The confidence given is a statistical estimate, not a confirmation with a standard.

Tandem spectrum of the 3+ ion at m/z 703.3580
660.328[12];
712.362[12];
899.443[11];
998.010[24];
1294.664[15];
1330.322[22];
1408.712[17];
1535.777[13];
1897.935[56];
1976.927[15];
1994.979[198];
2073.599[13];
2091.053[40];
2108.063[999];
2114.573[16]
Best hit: IPTDFILAAQSHNPVENNK
Confidence: 60%
What each peak is:
1897.94	y17
1994.98	y18
998.01	y18^2+
1294.66	b12
1408.71	b13
2108.06	prec

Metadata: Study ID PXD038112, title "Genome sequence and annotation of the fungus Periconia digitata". The sample is from Periconia digitata. Conditions of this sample: strain: Y3 (CNCM I-4278); material: mycelium. For digestion, trypsin was used. Acquired on timsTOF Pro.